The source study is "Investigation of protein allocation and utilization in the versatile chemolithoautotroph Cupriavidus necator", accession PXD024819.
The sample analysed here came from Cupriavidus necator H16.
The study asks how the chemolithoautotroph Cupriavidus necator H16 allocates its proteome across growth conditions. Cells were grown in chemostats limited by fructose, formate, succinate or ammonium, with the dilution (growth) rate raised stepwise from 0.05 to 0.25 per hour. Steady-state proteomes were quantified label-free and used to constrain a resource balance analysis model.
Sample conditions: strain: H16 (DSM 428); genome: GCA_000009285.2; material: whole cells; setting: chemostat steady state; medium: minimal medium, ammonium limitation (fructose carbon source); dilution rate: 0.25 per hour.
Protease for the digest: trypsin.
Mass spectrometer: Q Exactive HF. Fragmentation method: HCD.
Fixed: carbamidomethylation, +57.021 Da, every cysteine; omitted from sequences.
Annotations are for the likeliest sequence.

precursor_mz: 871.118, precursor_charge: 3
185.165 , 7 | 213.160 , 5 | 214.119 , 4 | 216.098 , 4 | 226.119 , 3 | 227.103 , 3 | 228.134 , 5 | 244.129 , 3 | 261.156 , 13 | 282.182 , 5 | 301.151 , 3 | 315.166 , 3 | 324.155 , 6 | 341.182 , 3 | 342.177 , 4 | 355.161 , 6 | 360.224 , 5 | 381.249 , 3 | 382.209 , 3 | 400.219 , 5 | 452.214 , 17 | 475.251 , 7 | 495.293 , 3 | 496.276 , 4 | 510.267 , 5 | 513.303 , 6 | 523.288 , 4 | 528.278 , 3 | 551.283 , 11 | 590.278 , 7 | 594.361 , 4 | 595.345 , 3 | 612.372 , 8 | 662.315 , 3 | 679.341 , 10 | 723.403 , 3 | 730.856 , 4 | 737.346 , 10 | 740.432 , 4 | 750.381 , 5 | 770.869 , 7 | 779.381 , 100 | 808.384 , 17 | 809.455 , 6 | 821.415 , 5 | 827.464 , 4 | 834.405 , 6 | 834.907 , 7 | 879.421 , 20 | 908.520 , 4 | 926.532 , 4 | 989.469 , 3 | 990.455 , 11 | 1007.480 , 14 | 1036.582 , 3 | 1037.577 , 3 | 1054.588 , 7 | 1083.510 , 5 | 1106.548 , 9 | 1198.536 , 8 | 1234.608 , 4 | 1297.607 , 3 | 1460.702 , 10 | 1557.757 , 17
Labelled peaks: 185.17 a2, 213.16 b2, 214.12 internal VN, 216.10 internal QS, 226.12 internal QP, 227.10 internal PE, 228.13 internal VQ, 244.13 y2-17, 261.16 y2, 282.18 b3-18, 301.15 internal SVN, 315.17 internal VQS, 324.16 internal PPE, 342.18 internal NVQ, 355.16 internal PEQ, 360.22 y3, 381.25 b4-18, 400.22 internal SVNV, 452.21 internal QPPE, 475.25 y4, 495.29 b5-18, 496.28 b5-17, 513.30 b5, 551.28 internal PPEQV, 590.28 y5, 594.36 b6-18, 595.35 b6-17, 612.37 b6, 679.34 internal PPEQVQ, 723.40 b7-17, 730.86 y13^2, 737.35 y6, 740.43 b7, 770.87 y14-17^2, 779.38 y14^2, 808.38 y7, 809.46 b8-18, 827.46 b8, 834.41 y15-18^2, 834.91 y15-18^2 M+1, 879.42 y8, 908.52 b9-18, 926.53 b9, 989.47 y9-18, 990.46 y9-17, 1007.48 y9, 1036.58 b10-18, 1037.58 b10-18 M+1, 1054.59 b10, 1106.55 y10, 1234.61 y11, 1460.70 y13, 1557.76 y14
First choice: VLSVNVQSVQPPEQVQAAFDDVNK
Estimated probability: 65%
Competing matches: VISVNVQSVQPPEQVQAAFDDVNK 35%
I/L variants: identical fragment masses.